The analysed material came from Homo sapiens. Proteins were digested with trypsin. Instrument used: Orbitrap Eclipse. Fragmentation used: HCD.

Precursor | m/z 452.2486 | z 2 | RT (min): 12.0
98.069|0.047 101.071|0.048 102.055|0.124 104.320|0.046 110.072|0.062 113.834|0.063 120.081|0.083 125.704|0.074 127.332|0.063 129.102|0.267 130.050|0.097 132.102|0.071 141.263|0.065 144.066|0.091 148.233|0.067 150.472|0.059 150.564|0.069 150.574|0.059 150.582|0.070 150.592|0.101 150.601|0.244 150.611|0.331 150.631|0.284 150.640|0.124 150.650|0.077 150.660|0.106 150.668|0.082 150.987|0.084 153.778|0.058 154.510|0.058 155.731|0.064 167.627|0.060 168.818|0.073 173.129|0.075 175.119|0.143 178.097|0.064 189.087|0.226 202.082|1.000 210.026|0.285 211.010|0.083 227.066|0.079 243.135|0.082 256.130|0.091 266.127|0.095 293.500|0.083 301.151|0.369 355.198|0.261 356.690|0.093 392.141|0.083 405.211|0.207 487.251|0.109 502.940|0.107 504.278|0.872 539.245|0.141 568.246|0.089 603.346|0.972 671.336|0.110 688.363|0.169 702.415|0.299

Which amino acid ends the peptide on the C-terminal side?
Arginine, R.

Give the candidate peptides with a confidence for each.
SNVVVTER
Confidence: 98%

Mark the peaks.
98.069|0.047 [?] 101.071|0.048 [?] 102.055|0.124 [imm(E)] 104.320|0.046 [?] 110.072|0.062 [?] 113.834|0.063 [?] 120.081|0.083 [?] 125.704|0.074 [?] 127.332|0.063 [?] 129.102|0.267 [?] 130.050|0.097 [?] 132.102|0.071 [?] 141.263|0.065 [?] 144.066|0.091 [?] 148.233|0.067 [?] 150.472|0.059 [?] 150.564|0.069 [?] 150.574|0.059 [?] 150.582|0.070 [?] 150.592|0.101 [?] 150.601|0.244 [?] 150.611|0.331 [?] 150.631|0.284 [?] 150.640|0.124 [?] 150.650|0.077 [?] 150.660|0.106 [?] 150.668|0.082 [?] 150.987|0.084 [?] 153.778|0.058 [?] 154.510|0.058 [?] 155.731|0.064 [?] 167.627|0.060 [?] 168.818|0.073 [?] 173.129|0.075 [?] 175.119|0.143 [y1] 178.097|0.064 [?] 189.087|0.226 [?] 202.082|1.000 [b2] 210.026|0.285 [?] 211.010|0.083 [?] 227.066|0.079 [?] 243.135|0.082 [?] 256.130|0.091 [?] 266.127|0.095 [?] 293.500|0.083 [?] 301.151|0.369 [b3] 355.198|0.261 [?] 356.690|0.093 [?] 392.141|0.083 [?] 405.211|0.207 [y3] 487.251|0.109 [y4-NH3] 502.940|0.107 [?] 504.278|0.872 [y4] 539.245|0.141 [?] 568.246|0.089 [?] 603.346|0.972 [y5] 671.336|0.110 [?] 688.363|0.169 [?] 702.415|0.299 [y6]